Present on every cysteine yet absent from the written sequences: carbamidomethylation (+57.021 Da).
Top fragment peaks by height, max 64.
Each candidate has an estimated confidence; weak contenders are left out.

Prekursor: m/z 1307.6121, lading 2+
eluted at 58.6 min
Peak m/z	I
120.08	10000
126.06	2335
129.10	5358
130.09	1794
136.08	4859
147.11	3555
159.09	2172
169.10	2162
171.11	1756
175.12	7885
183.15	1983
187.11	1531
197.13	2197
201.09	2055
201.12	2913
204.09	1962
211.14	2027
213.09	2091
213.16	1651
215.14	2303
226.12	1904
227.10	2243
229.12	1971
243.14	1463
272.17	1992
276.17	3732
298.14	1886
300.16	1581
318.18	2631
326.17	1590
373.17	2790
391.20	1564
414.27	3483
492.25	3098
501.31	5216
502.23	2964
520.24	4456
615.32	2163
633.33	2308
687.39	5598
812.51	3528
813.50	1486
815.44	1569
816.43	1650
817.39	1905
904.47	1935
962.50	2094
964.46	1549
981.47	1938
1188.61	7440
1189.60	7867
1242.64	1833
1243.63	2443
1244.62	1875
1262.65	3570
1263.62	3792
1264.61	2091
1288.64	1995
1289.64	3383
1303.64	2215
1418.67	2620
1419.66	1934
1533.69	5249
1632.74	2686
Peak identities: 120.08 (imm(F)) | 129.10 (y(1)-H2O) | 130.09 (y(1)-NH3) | 147.11 (y(1)) | 159.09 (imm(W)) | 298.14 (b(3)-H2O) | 318.18 (internal-IGF) | 373.17 (b(4)) | 414.27 (y(4)) | 492.25 (a(5)) | 501.31 (y(5)) | 502.23 (b(5)-H2O) | 520.24 (b(5)) | 615.32 (b(6)-H2O) | 633.33 (b(6)) | 687.39 (y(6)) | 815.44 (y(7)) | 962.50 (y(8)) | 981.47 (b(9)) | 1188.61 (y(10)) | 1303.64 (y(11)) | 1418.67 (y(12)) | 1533.69 (y(13)) | 1632.74 (y(14))
First choice: SDIGFLSNFVDN[+0.9840]DPEFQWSGPIK via the M+1 peak (90%)
Mods: deamidation on N12
Calculated monoisotopic mass: 2612.2071 Da
Neutral mass: 2613.210 Da (M+1 peak)
Order not shown by the fragments: S1-G4, S7-F9, P14-E15, G20-I22

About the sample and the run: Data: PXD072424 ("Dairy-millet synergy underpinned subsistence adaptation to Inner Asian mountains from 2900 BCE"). Sample details: organism: Homo sapiens; material: dental calculus; extract: EDTA demineralization, FASP tryptic digest. The digestion used trypsin. Instrument = Q Exactive HF.